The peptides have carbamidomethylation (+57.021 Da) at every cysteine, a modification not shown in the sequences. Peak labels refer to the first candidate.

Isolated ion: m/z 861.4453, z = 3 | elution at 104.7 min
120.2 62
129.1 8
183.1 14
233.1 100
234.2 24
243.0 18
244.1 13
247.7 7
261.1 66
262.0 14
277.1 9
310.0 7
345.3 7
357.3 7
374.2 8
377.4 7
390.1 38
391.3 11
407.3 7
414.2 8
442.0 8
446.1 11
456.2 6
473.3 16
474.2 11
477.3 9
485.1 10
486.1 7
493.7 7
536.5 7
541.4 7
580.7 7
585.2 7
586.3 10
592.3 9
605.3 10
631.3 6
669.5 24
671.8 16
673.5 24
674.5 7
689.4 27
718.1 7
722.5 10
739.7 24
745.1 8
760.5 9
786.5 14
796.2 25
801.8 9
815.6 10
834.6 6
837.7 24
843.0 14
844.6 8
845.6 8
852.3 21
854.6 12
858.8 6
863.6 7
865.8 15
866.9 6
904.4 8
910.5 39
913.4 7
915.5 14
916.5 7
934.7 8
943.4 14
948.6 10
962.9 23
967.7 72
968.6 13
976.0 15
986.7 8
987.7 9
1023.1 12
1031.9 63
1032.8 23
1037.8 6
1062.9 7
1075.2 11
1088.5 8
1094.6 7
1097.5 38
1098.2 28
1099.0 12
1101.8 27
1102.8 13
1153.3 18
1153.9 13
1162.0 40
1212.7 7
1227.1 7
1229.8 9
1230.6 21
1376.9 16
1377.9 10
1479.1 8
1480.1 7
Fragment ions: 233.1 = a2, 261.1 = b2, 1031.9 = y18++, 120.2 = imm. F, 1162.0 = y20++, 390.1 = b3, 1097.5 = y19++, 796.2 = y14++, 673.5 = y6, 243.0 = b2-H2O, 473.3 = y4, 786.5 = y7, 854.6 = b14-H2O++, 586.3 = y5, 374.2 = y3, 129.1 = y1-H2O, 986.7 = y9, 493.7 = y9++, 674.5 = y6 isotope, 1212.7 = y11-NH3, 863.6 = b14++, 456.2 = y4-NH3
Peptide call: LFEMENVELTFQDEALSLVARK 99%
Molecular formula: C115H184N28O37S
Explained intensity: 37%
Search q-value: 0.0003
Measured neutral mass: 2581.314 Da
Order taken from the database: L1-F2, E5-E8, L9-D13, A20-K22

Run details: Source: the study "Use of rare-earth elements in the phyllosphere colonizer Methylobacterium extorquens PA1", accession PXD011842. Sample from Methylorubrum extorquens PA1. Recorded for this sample: strain: PA1; material: bacterial cells. Cleaved with trypsin. Recorded with HCD fragmentation (instrument: Orbitrap Fusion). Expect fragment mass errors of up to 0.5 m/z.